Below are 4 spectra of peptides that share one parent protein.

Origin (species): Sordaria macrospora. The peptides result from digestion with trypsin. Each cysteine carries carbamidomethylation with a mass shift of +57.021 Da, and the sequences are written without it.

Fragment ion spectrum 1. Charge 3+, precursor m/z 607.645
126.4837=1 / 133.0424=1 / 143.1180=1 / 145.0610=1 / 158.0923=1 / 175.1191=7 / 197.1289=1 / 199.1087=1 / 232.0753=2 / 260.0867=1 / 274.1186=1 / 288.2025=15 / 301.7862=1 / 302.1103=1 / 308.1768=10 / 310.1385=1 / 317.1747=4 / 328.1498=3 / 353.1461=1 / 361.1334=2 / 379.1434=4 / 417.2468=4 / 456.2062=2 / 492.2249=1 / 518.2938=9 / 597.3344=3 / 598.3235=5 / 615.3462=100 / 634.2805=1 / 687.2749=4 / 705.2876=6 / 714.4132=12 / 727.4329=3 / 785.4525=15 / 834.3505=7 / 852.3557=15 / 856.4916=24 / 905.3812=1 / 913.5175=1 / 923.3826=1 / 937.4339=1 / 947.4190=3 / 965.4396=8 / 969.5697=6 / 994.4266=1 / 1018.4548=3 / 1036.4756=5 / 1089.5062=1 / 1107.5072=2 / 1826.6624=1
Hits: {"SGDTLCAFIAAVPTEIR": "secure"}
Peak labels: 133.0424 (imm. C(cam)); 145.0610 (b2); 158.0923 (y1-17); 175.1191 (y1); 197.1289 (internal-VP); 199.1087 (internal-PT); 232.0753 (internal-CA); 260.0867 (b3); 288.2025 (y2); 308.1768 (y5^2+); 310.1385 (internal-PTE-18); 328.1498 (internal-PTE); 361.1334 (b4); 379.1434 (internal-CAF); 417.2468 (y3); 456.2062 (b5-18); 492.2249 (internal-LCAF); 518.2938 (y4); 597.3344 (y5-18); 598.3235 (y5-17); 615.3462 (y5); 687.2749 (b7-18); 705.2876 (b7); 714.4132 (y6); 785.4525 (y7); 834.3505 (b8-18); 852.3557 (b8); 856.4916 (y8); 965.4396 (b9); 969.5697 (y9); 1036.4756 (b10); 1089.5062 (b11-18); 1107.5072 (b11)

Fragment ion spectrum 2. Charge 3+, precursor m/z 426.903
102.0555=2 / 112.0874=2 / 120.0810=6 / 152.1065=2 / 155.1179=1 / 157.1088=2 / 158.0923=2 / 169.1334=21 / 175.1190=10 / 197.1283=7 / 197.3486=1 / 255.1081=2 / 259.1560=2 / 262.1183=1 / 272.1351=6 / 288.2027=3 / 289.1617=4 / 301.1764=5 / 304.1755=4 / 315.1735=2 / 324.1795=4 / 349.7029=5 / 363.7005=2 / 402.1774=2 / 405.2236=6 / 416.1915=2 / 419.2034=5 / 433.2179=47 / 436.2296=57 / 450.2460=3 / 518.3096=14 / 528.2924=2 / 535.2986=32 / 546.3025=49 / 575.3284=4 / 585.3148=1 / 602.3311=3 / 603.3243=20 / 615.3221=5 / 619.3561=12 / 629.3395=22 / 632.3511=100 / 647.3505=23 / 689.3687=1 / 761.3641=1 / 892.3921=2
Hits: {"RFELTPVFNR": "secure"}
Peak labels: 102.0555 (imm. E); 112.0874 (imm. R-17); 120.0810 (imm. F); 157.1088 (y1-18); 158.0923 (y1-17); 169.1334 (internal-PV-28); 175.1190 (y1); 197.1283 (internal-PV); 262.1183 (internal-FN); 272.1351 (y2-17); 289.1617 (y2); 304.1755 (b2); 315.1735 (b5-18^2+); 324.1795 (b5^2+); 363.7005 (b6-18^2+); 405.2236 (a3); 416.1915 (b3-17); 419.2034 (y3-17); 433.2179 (b3); 436.2296 (y3); 518.3096 (a4); 528.2924 (b4-18); 535.2986 (y4); 546.3025 (b4); 615.3221 (y5-17); 619.3561 (a5); 629.3395 (b5-18); 632.3511 (y5); 647.3505 (b5)

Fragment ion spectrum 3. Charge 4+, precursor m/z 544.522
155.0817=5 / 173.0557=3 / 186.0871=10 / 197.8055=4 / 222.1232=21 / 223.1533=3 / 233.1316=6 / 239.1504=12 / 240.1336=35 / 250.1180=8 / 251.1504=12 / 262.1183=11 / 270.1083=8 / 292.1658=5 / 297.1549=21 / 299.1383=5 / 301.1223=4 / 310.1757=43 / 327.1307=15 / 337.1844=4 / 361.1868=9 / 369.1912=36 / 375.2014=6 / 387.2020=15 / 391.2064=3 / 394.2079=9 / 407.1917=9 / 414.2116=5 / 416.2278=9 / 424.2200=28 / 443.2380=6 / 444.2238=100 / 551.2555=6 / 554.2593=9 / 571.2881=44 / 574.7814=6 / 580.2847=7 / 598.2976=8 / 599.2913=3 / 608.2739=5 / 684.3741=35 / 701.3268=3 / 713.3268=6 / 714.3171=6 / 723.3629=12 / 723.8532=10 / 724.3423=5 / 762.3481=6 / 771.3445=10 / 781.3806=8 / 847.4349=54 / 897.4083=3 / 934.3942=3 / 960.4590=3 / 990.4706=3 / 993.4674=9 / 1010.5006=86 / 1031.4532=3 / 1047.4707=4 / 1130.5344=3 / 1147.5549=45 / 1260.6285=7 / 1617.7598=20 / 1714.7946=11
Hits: {"QKFGPGDGQLHYYLFNYK": "secure"}
Peak labels: 155.0817 (internal-GP); 173.0557 (internal-GD); 186.0871 (internal-GQ); 222.1232 (b4-18^2+); 223.1533 (internal-LH-28); 239.1504 (b2-18); 240.1336 (b2-17); 251.1504 (internal-LH); 262.1183 (internal-FN); 270.1083 (internal-PGD); 292.1658 (y2-18); 299.1383 (internal-YY-28); 310.1757 (y2); 327.1307 (internal-YY); 375.2014 (internal-LFN); 387.2020 (b3-17); 407.1917 (y3-17); 414.2116 (internal-LHY); 424.2200 (y3); 443.2380 (b4-18); 444.2238 (b4-17); 554.2593 (y4-17); 571.2881 (y4); 574.7814 (b11-17^2+); 598.2976 (b6-17); 684.3741 (y5); 713.3268 (b7-17); 723.3629 (y11^2+); 847.4349 (y6); 897.4083 (b9-18); 993.4674 (y7-17); 1010.5006 (y7); 1130.5344 (y8-17); 1147.5549 (y8); 1260.6285 (y9); 1617.7598 (y13); 1714.7946 (y14)

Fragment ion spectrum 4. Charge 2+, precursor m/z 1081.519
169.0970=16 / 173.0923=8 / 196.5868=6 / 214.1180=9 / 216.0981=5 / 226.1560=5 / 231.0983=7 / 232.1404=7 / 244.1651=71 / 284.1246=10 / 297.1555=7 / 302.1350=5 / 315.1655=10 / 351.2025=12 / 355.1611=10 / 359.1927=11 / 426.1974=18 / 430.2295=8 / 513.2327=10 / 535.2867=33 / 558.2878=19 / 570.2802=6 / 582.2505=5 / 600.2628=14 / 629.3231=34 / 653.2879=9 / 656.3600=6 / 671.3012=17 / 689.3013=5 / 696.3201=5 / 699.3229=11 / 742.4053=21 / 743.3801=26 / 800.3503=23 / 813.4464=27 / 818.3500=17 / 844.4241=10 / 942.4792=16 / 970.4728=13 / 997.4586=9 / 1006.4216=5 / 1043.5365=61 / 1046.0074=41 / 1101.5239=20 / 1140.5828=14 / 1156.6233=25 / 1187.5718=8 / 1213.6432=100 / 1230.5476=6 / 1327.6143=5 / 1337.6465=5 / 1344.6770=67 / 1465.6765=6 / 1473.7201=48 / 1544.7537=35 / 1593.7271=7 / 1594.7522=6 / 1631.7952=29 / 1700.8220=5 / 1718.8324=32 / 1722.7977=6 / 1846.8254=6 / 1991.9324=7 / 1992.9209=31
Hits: {"AAATESSAEMGLTEALAQADPK": "secure"}
Peak labels: 173.0923 (internal-AT); 214.1180 (b3); 226.1560 (y2-18); 231.0983 (internal-TE); 244.1651 (y2); 284.1246 (internal-ADP); 297.1555 (b4-18); 302.1350 (internal-ATE); 315.1655 (b4); 359.1927 (y3); 426.1974 (b5-18); 430.2295 (y4); 513.2327 (b6-18); 558.2878 (y5); 600.2628 (b7-18); 629.3231 (y6); 671.3012 (b8-18); 689.3013 (b8); 742.4053 (y7); 800.3503 (b9-18); 813.4464 (y8); 818.3500 (b9); 942.4792 (y9); 1006.4216 (b11); 1043.5365 (y10); 1046.0074 (y21^2+); 1156.6233 (y11); 1213.6432 (y12); 1344.6770 (y13); 1473.7201 (y14); 1544.7537 (y15); 1631.7952 (y16); 1700.8220 (y17-18); 1718.8324 (y17)

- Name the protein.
  Glycylpeptide N-tetradecanoyltransferase (SMACR_07452, A0A8S8ZCQ8).

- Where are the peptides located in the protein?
  AAATESSAEMGLTEALAQADPK (71-92), SGDTLCAFIAAVPTEIR (263-279), RFELTPVFNR (404-413), QKFGPGDGQLHYYLFNYK (527-544).

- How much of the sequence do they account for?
  That is 67 of 571 residues, so 12%.